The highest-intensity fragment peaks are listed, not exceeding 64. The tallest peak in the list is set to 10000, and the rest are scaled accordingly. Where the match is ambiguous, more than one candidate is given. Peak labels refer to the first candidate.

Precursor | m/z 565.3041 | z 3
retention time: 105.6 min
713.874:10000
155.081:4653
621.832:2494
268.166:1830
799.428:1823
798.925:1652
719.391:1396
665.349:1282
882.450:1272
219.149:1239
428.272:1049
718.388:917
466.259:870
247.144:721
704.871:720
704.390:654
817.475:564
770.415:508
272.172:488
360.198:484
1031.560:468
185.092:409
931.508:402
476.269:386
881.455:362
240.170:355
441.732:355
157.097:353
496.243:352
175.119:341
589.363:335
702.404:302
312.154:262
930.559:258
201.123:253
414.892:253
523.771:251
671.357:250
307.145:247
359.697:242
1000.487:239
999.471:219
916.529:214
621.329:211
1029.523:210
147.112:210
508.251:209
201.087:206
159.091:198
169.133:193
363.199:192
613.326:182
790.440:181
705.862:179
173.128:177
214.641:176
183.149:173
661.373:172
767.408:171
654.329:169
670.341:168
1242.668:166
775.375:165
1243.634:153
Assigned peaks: y1 = 175.119 | y2 = 272.172 | y3 = 428.272 | y3(2+) = 214.641 | y6 = 671.357 | y8 = 931.508 | y8(2+) = 466.259 | y9(2+) = 523.771 | y11 = 1242.668 | y11(2+) = 621.832 | y12(2+) = 665.349 | y13(2+) = 713.874 | y14(2+) = 770.415 | y15(2+) = 798.925 | b2 = 155.081 | b3 = 268.166 | y6-NH3 = 654.329 | y7-NH3 = 767.408 | y13-H2O(2+) = 704.871 | a3 = 240.170 | int. PS-CO = 157.097 | int. PS = 185.092 | int. PVD = 312.154 | int. PSPVD = 496.243 | y15(2+) isotope = 799.428
Possible identities: {"PGLPSPVDFLAGDRPR": 0.99}
PTMs: none
Calculated monoisotopic mass: 1692.8948 Da
Error: -2.5 ppm
Share of listed intensity explained: 68%
Cleavages seen: 11 of 15
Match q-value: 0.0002
Measured neutral mass: 1692.890 Da

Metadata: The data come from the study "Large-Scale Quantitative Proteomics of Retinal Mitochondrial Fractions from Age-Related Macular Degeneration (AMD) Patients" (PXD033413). Species of origin: Homo sapiens. The sample: material: retinal pigment epithelium, organelle-enriched fraction; clinical group: early AMD (Minnesota Grading System stage 2). The sample was digested using trypsin. These spectra were measured on Orbitrap Fusion Lumos.